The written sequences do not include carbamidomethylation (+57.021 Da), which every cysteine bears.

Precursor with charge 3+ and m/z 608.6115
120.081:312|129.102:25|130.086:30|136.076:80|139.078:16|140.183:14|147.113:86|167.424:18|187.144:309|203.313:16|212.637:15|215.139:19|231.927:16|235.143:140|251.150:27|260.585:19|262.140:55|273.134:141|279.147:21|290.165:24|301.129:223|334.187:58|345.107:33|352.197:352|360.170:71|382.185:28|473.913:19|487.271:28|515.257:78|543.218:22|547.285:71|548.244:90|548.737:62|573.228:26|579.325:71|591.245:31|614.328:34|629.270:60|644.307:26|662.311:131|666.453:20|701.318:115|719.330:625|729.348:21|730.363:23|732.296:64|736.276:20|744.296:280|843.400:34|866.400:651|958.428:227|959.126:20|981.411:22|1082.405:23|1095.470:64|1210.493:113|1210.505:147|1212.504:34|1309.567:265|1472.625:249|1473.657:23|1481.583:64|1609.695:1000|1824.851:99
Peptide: TIHYVDGGDFGN(deam)REDK
Est. probability: 0.98
Lower-ranked matches: -
Monoisotopic mass: 1822.8122 Da; Precursor error: +0.3 ppm; Intensity explained: 79%; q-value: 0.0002; Neutral mass: 1822.813 Da; Order not shown by the fragments: T1-I2, R13-E14
Assignments:
mz,ion
147.113,y_1
262.140,y_2
547.285,y_4
662.311,y_5
719.330,y_6
360.170,y_6++
866.400,y_7
1095.470,y_10
548.244,y_10++
1210.493,y_11
1309.567,y_12
1472.625,y_13
1609.695,y_14
215.139,b_2
352.197,b_3
515.257,b_4
614.328,b_5
729.348,b_6
843.400,b_8
958.428,b_9
129.102,y_1-H2O
130.086,y_1-NH3
644.307,y_5-H2O
701.318,y_6-H2O
334.187,b_3-H2O
187.144,a_2
251.150,IH internal
273.134,HY-CO internal
301.129,HY internal
345.107,DGGD internal
120.081,immonium F
136.076,immonium Y

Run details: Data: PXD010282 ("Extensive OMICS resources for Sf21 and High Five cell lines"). Species in the dataset: Spodoptera frugiperda and Trichoplusia ni. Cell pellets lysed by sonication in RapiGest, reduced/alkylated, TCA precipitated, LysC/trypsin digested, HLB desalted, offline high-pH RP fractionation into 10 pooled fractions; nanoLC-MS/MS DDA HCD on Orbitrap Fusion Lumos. Experimental condition: strain: High Five; material: cells; extract: tryptic peptides, high pH reversed-phase prefractionated; method: MaxQuant Andromeda peak list, HCD FTMS. Proteins were cut into peptides with trypsin. These are deconvoluted peaks, so an ion of higher charge, the precursor included, can appear at its 1+ m/z.